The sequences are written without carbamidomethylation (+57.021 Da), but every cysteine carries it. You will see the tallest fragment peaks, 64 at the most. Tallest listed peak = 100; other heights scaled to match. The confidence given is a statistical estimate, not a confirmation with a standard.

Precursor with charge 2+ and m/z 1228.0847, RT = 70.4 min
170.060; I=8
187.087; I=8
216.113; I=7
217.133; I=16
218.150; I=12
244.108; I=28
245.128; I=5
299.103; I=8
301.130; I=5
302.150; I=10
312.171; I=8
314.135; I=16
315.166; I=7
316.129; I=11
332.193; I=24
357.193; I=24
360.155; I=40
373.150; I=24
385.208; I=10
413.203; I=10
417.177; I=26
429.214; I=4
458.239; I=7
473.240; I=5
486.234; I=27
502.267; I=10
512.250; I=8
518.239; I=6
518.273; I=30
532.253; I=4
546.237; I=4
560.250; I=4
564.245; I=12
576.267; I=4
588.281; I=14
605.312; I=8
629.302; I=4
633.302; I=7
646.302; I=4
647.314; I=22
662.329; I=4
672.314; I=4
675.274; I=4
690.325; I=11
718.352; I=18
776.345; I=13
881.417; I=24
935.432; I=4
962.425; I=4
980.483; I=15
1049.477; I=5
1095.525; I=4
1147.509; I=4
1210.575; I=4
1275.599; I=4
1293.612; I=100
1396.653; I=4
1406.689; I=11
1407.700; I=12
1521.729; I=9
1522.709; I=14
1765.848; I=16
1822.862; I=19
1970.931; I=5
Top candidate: LGWEFGPFDIPTDVYAEWNAK
Confidence in the match: very strong
Mods: none
Molecular formula: C118H159N25O33
Calculated mass: 2454.1532 Da
Error: +0.7 ppm
Intensity explained: 78%
Backbone bonds with an ion: 14 of 20
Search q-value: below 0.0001
Source protein: Transketolase (tktA, B6EMW0)
Protein's organism: Aliivibrio salmonicida
Observed mass: 2454.155 Da
Order not shown by the fragments: L1-W3, P7-F8, P11-D13, A20-K21
Interpreted peaks:
mz,ion
216.113,int GW-CO
217.133,int PF-CO
218.150,y2
244.108,int GW
245.128,int PF
301.130,int WN
302.150,int FGP
314.135,int PTD
315.166,y3-NH3
316.129,int WE
332.193,y3
357.193,b3
360.155,int PFD
373.150,int GWE
413.203,int PTDV
417.177,int GPFD
458.239,a4
473.240,int PFDI
486.234,b4
518.273,y4
576.267,int PTDVY
605.312,a5
629.302,y5-H2O
633.302,b5
647.314,y5
662.329,a6
672.314,b6-H2O
690.325,b6
718.352,y6
881.417,y7
980.483,y8
1049.477,b9
1275.599,y11-H2O
1293.612,y11
1406.689,y12
1407.700,y12 iso1
1521.729,y13
1765.848,y15
1822.862,y16

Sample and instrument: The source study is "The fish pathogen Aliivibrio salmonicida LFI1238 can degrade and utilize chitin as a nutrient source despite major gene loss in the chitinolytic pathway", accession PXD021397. The sample is from Aliivibrio salmonicida LFI1238. Recorded for this sample: strain: LFI1238; medium: minimal medium with 1% beta-chitin as sole carbon source; time: mid-exponential phase. The peptides result from digestion with trypsin. MS2 spectra: HCD, acquired on Q Exactive.